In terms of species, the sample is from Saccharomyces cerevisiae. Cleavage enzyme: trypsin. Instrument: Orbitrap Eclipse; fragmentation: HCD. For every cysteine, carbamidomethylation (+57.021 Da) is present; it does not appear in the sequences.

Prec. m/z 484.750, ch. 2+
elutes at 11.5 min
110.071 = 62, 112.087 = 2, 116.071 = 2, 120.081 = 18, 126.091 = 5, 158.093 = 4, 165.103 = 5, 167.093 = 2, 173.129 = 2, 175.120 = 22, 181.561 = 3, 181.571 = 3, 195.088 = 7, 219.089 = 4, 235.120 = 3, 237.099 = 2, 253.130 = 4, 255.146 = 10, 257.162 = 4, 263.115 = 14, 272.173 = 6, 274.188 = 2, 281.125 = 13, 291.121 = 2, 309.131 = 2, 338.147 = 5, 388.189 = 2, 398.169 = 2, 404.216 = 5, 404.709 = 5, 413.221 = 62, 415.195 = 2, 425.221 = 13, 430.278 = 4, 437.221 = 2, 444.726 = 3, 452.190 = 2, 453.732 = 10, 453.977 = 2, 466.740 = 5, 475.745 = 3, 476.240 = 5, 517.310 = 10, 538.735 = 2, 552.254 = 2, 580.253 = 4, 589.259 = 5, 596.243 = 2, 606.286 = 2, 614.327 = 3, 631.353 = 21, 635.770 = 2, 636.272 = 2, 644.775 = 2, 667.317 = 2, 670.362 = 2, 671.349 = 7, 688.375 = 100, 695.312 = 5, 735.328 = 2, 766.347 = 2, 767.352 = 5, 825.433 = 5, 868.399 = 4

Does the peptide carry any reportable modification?
Yes, the peptide carries acetylation on the N-terminus.

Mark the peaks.
ion	m/z
y1 +R	175.12
y2 +V	274.19
y4 +GV	430.28
y5 +S	517.31
y6 +N	631.35
y7 +G	688.38
y8 +H	825.43
y8(2+)	413.22
b2 +(ac)-TH	281.13
b3 +G	338.15
b4 +N	452.19
b6 +SG	596.24
b7 +V	695.31
y1-NH3	158.09
y2-NH3	257.16
y6-NH3	614.33
y7-H2O	670.36
y7-NH3	671.35
y8-H2O(2+)	404.22
y8-NH3(2+)	404.71
b2-H2O	263.12
a1	116.07
a2	253.13
a7	667.32
p-H2O(2+)	475.75
p-NH3(2+)	476.24
HG-CO internal	167.09
HG internal	195.09
HGN internal	309.13
immonium H	110.07
immonium R-NH3	112.09

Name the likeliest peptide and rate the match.
(ac)-THGNSGVVR (prob. 90%)